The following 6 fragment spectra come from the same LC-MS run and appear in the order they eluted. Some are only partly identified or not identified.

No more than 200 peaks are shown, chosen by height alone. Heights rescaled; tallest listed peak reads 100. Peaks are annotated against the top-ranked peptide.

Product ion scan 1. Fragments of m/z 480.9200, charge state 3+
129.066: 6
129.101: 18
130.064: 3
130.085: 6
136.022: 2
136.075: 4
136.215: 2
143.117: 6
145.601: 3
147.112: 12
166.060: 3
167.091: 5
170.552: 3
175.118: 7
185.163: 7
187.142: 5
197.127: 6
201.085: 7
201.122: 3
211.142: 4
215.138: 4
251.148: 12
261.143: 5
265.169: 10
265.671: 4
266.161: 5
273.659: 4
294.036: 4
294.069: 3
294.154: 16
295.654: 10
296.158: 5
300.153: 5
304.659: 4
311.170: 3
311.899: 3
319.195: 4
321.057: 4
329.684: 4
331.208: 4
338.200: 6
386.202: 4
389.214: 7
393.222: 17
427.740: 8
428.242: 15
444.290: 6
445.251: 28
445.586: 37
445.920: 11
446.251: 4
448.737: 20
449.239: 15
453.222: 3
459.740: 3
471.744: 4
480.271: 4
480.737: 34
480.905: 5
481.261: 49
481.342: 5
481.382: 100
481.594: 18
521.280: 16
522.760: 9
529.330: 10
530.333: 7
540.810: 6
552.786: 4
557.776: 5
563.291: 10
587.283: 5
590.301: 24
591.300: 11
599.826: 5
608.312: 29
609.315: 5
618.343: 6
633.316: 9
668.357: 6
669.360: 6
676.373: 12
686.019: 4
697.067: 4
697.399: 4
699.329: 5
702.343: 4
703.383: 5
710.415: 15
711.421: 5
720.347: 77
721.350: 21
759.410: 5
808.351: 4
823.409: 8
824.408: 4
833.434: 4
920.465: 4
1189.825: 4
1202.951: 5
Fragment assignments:
147.112	y(1)+ +K
633.316	y(5)+
720.347	y(6)+ +S
833.434	y(7)+ +I
920.465	y(8)+ +S
294.154	b(2)+ +[Carbamidomethyl]-HV
393.222	b(3)+ +V
521.280	b(4)+ +Q
261.143	b(4)++
608.312	b(5)+ +S
304.659	b(5)++
129.101	y(1)-H2O+
130.085	y(1)-NH3+
386.202	y(3)-H2O+
702.343	y(6)-H2O+
590.301	b(5)-H2O+
295.654	b(5)-H2O++
703.383	b(6)-H2O+
167.091	a(1)+
266.161	a(2)+
296.158	b(5)-H2O++ isotope
591.300	b(5)-H2O+ isotope
609.315	b(5)+ isotope
721.350	y(6)+ isotope
Candidate peptides:
1) [Carbamidomethyl]-HVVQSISTQQEK: 50%
2) H[Carbamidomethyl]VVQSISTQQEK: 20%
3) another sequence or form: 30%
Too few site-determining ions to place the modification firmly.
Precursor neutral mass: 1439.738 Da

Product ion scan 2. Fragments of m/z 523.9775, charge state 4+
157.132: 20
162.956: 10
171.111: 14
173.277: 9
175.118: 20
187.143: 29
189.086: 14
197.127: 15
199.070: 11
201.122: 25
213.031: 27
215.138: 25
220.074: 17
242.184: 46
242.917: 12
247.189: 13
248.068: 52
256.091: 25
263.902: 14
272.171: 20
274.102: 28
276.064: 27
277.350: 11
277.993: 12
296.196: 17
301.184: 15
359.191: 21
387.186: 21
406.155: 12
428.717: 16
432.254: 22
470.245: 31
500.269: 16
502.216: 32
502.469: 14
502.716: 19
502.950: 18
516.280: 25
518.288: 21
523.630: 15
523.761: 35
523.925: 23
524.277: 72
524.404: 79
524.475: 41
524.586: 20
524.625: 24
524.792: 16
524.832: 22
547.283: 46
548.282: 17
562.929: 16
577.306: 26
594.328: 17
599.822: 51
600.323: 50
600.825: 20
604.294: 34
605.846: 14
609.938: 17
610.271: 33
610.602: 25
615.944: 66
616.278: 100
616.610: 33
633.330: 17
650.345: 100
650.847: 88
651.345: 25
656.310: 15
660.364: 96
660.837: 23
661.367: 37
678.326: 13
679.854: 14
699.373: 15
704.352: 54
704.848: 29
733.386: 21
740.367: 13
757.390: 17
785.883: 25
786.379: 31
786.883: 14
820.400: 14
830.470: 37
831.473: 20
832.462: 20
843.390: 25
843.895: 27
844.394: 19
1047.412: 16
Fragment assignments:
470.245	y(3)+ +WHK
656.310	y(4)+ +E[Carbamidomethyl]
428.717	y(6)++ +IS
604.294	y(9)++ +HVD
660.837	y(10)++ +L
704.352	y(11)++ +S
785.883	y(12)++ +Y
843.390	y(13)++ +D
615.944	y(14)+++ +C[Carbamidomethyl]
502.216	y(15)++++ +C[Carbamidomethyl]
248.068	b(2)+ +SC[Carbamidomethyl]
220.074	a(2)+
387.186	internal-ISE[Carbamidomethyl]
502.469	y(15)++++ isotope
502.716	y(15)++++ 2nd isotope
616.278	y(14)+++ isotope
616.610	y(14)+++ 2nd isotope
704.848	y(11)++ isotope
786.379	y(12)++ isotope
786.883	y(12)++ 2nd isotope
843.895	y(13)++ isotope
844.394	y(13)++ 2nd isotope
Candidate peptides:
1) SC[Carbamidomethyl]C[Carbamidomethyl]DYSLHVDISE[Carbamidomethyl]WHK: 55%
2) SC[Carbamidomethyl]C[Carbamidomethyl]DYSLHVDISEWH[Carbamidomethyl]K: 15%
3) another sequence or form: 30%
Too few site-determining ions to place the modification firmly.
Precursor neutral mass: 2091.881 Da

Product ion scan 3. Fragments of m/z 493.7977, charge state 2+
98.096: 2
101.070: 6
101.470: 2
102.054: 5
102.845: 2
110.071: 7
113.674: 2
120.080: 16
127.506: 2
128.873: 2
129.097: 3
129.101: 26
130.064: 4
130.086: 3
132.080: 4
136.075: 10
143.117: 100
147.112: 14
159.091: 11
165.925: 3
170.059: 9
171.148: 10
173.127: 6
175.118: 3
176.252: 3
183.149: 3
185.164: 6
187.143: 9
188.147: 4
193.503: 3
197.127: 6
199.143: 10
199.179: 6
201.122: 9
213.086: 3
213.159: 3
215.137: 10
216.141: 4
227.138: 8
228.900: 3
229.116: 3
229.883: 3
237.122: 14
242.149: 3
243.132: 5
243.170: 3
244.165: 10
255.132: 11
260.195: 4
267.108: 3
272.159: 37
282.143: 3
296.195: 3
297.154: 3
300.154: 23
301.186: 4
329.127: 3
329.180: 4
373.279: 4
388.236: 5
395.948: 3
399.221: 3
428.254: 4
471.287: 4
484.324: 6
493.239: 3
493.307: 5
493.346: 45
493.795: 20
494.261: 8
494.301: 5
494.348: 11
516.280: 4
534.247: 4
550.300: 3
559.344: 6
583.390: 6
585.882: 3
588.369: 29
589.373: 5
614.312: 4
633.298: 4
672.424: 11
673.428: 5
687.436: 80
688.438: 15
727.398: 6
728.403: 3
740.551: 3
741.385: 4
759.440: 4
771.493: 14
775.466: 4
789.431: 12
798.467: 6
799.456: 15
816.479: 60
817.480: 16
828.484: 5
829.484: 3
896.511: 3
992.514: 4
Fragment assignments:
147.112	y(1)+ +K
260.195	y(2)+ +L
373.279	y(3)+ +L
588.369	y(5)+ +SQ
687.436	y(6)+ +V
816.479	y(7)+ +E
300.154	b(2)+ +[Carbamidomethyl]-IE
399.221	b(3)+ +V
614.312	b(5)+ +SQ
727.398	b(6)+ +L
129.101	y(1)-H2O+
130.086	y(1)-NH3+
243.170	y(2)-NH3+
798.467	y(7)-H2O+
799.456	y(7)-NH3+
282.143	b(2)-H2O+
143.117	a(1)+
272.159	a(2)+
493.795	precursor++
201.122	internal-EV-CO
229.116	internal-EV
242.149	internal-QL
329.180	internal-SQL
101.070	immonium Q
102.054	immonium E
494.301	precursor++ isotope
589.373	y(5)+ isotope
688.438	y(6)+ isotope
728.403	b(6)+ isotope
817.480	y(7)+ isotope
Candidate peptides:
1) [Carbamidomethyl]-IEVSQLLK: 40%
2) [Carbamidomethyl]-LEVSQILK: 40%
3) another sequence or form: 20%
I/L variants: identical fragment masses.
Precursor neutral mass: 985.581 Da

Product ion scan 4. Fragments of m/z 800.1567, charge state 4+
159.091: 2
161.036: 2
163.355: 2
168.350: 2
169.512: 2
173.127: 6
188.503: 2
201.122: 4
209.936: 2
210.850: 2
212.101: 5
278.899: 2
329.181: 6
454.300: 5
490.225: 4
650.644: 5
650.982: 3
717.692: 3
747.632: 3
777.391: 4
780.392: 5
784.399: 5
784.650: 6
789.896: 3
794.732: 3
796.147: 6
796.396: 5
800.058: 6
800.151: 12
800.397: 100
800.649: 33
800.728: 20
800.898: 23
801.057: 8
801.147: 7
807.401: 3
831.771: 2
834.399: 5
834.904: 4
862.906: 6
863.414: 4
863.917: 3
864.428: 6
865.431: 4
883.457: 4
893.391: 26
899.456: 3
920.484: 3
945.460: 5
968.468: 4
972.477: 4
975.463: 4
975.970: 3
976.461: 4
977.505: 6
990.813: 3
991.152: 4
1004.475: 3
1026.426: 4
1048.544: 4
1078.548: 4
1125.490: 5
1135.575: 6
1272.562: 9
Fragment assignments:
777.391	y(6)+
864.428	y(7)+ +S
977.505	y(8)+ +L
1048.544	y(9)+ +A
1135.575	y(10)+ +S
990.813	y(28)+++
834.399	b(16)++
975.463	b(19)++ +PNA
650.644	b(19)+++
800.151	precursor++++
329.181	internal-LTN
650.982	b(19)+++ isotope
834.904	b(16)++ isotope
865.431	y(7)+ isotope
975.970	b(19)++ isotope
991.152	y(28)+++ isotope
Candidate peptides:
1) KVADALTNAVAHVDDM[Oxidation]PNALSALSDLHAH[Carbamidomethyl]K: 15%
2) KVADALTNAVAHVDDM[Oxidation]PNALSALSDLH[Carbamidomethyl]AHK: 15%
3) KVADALTNAVAHVDDM[Oxidation]PNALSALSD[Carbamidomethyl]LHAHK: 5%
4) another sequence or form: 65%
Too few site-determining ions to place the modification firmly.
Precursor neutral mass: 3196.598 Da

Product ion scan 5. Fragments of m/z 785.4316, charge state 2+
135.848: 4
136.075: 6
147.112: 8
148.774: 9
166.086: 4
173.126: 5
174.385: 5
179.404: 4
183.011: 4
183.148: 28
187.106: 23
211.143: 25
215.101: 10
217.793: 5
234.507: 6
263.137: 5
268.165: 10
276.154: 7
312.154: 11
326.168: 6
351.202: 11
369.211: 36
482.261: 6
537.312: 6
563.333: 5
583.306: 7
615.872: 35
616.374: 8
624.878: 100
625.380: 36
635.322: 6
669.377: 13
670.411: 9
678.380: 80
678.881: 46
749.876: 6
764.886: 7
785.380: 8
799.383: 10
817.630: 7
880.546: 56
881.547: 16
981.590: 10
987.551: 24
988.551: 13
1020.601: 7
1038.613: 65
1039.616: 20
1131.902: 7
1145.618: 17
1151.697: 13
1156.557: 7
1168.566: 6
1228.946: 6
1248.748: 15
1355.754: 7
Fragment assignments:
147.112	y(1)+ +K
276.154	y(2)+ +E
987.551	y(8)+
1145.618	y(10)+ +GT
1355.754	y(12)+ +PL
678.380	y(12)++
215.101	b(2)+ +DV
312.154	b(3)+ +P
482.261	b(5)+ +LG
583.306	b(6)+ +T
669.377	y(12)-H2O++
187.106	a(2)+
268.165	internal-PLG
369.211	internal-PLGT
678.881	y(12)++ isotope
988.551	y(8)+ isotope
Candidate peptides:
1) DVPLGTP[Oxidation]LC[Carbamidomethyl]IIVEK: 70%
2) another sequence or form: 30%
Precursor neutral mass: 1568.849 Da

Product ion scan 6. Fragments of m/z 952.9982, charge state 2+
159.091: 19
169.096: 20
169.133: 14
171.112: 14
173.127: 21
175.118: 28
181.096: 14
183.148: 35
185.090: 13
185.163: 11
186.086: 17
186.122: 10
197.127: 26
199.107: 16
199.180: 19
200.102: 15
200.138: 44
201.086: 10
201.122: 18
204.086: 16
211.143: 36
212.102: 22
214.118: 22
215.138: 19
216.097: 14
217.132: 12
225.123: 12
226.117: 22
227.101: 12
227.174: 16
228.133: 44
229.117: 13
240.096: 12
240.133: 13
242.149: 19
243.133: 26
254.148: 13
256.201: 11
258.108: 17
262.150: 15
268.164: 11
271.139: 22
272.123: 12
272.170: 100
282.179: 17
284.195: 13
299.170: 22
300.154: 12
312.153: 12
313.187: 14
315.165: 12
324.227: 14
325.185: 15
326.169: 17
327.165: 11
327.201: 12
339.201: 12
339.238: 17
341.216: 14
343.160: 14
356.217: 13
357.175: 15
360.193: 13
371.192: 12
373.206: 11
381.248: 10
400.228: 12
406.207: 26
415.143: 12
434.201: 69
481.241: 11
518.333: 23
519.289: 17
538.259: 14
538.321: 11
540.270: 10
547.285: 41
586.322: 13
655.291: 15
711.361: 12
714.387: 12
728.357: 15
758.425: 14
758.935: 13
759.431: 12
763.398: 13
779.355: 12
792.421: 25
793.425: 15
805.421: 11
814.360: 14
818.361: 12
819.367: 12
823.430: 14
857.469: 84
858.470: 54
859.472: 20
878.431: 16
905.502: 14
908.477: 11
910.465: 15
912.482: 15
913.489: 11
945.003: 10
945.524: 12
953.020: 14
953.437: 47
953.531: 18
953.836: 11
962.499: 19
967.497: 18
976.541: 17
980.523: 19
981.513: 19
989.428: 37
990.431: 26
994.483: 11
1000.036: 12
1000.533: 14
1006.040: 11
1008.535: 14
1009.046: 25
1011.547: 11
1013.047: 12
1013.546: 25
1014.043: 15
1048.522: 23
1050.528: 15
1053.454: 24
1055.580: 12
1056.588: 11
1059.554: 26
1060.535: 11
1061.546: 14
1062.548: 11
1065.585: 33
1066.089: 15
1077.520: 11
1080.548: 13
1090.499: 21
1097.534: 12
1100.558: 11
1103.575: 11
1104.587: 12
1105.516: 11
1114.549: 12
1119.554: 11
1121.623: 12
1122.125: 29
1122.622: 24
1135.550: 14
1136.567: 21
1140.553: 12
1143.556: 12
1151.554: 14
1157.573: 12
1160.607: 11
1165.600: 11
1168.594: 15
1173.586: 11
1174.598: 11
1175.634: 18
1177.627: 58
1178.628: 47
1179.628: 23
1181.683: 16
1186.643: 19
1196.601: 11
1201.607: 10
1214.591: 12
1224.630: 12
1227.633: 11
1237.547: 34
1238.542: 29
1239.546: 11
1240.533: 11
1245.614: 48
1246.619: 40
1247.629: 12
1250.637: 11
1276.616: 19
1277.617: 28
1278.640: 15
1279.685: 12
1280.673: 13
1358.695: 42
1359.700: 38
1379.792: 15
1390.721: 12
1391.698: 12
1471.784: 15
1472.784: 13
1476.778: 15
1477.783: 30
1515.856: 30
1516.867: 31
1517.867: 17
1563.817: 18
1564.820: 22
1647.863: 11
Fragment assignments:
175.118	y(1)+ +R
272.170	y(2)+ +P
912.482	y(9)+
1059.554	y(10)+ +F
1245.614	y(12)+ +GE
1358.695	y(13)+ +L
1471.784	y(14)+ +I
214.118	b(2)+ +[Carbamidomethyl]-VG
271.139	b(3)+ +G
434.201	b(4)+ +Y
547.285	b(5)+ +I
1050.528	b(10)+
1390.721	b(13)+ +NLI
186.122	a(2)+
406.207	a(4)+
519.289	a(5)+
913.489	y(9)+ isotope
1246.619	y(12)+ isotope
1247.629	y(12)+ 2nd isotope
1359.700	y(13)+ isotope
1472.784	y(14)+ isotope
Candidate peptides:
1) [Carbamidomethyl]-VGGYILGEFGNLIAGDPR: 75%
2) another sequence or form: 25%
Precursor neutral mass: 1903.982 Da

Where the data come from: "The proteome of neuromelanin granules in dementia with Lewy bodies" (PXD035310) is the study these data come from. The origin of the sample is Homo sapiens. Proteolysis was carried out with trypsin. Acquired on Orbitrap Fusion Lumos with HCD.